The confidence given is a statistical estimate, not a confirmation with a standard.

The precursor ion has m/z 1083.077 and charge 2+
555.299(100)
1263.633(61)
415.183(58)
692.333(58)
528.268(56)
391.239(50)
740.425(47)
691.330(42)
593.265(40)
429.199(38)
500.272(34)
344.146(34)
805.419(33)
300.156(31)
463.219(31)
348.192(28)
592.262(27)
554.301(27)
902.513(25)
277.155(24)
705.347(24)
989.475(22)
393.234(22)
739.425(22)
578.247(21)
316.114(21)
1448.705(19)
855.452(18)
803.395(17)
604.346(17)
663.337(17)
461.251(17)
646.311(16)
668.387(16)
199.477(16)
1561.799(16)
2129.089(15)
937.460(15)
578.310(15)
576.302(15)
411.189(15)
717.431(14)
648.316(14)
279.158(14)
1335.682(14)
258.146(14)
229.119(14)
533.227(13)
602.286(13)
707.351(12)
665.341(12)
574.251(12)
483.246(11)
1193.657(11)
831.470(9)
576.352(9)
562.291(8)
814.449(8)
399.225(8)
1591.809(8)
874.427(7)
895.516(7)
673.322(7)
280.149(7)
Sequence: KGGTFLLNAPYGKDEIWQK (90%)
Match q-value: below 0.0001
Observed mass: 2164.139 Da
Order taken from the database: K1-L6, P10-E15, W17-K19
Annotated peaks: 258.146 (y2-NH3+), 461.251 (y3+), 576.352 (a6+), 604.346 (b6+), 717.431 (b7+), 814.449 (b8-NH3+), 831.470 (b8+), 902.513 (b9+), 937.460 (b17-NH3++), 1263.633 (y10+), 1448.705 (y12+), 1561.799 (y13+), 1591.809 (b15+)

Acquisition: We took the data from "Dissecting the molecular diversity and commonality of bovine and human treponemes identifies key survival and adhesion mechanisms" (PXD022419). Sample details: organism: Treponema phagedenis; material: cell pellet. Proteolytic enzyme: trypsin. The spectra were recorded on Q Exactive.